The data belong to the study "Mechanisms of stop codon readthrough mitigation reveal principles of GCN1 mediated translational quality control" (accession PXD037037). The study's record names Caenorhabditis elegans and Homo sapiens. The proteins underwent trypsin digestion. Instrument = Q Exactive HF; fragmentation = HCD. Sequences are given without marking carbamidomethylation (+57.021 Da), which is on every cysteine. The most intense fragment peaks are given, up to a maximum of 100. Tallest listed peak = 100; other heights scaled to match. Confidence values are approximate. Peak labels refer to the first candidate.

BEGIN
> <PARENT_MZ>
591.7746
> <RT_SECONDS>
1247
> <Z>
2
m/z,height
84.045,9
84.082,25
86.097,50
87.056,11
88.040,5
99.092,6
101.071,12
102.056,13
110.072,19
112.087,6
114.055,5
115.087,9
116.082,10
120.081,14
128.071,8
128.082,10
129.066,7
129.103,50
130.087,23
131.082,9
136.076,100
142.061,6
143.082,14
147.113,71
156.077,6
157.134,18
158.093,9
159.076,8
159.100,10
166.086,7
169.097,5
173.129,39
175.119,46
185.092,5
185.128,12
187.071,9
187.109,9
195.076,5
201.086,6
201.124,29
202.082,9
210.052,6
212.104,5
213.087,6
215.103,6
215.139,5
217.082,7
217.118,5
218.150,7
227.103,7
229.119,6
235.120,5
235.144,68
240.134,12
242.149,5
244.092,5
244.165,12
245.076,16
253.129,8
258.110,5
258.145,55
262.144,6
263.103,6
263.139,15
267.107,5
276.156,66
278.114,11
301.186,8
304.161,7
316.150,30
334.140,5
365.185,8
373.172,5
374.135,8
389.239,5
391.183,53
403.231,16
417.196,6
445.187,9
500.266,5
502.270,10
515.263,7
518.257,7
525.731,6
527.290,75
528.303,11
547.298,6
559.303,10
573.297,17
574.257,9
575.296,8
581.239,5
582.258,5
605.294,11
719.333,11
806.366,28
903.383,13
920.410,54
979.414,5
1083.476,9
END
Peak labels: 175.119 y1 +R; 304.161 y2 +E; 403.231 y3 +V; 518.257 y4 +D; 605.294 y5 +S; 719.333 y6 +N; 806.366 y7 +S; 920.410 y8 +N; 1083.476 y9 +Y; 263.139 b2 +VY; 158.093 y1-NH3; 903.383 y8-NH3; 235.144 a2; 84.045 E-H2O immonium; 87.056 N immonium; 88.040 D immonium; 102.056 E immonium; 112.087 R-NH3 immonium; 136.076 Y immonium
Interpretation: VYNSNSDVER 99%
Chemical formula: C48H75N15O20 | Calculated mass: 1181.5313 Da | Mass error: +2.8 ppm | Bonds covered: 9 of 9 | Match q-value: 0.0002 | Protein match: Calponin-homology (CH) domain-containing protein (fln-2, D0VWL6) | Species: Caenorhabditis elegans | Measured neutral mass: 1181.535 Da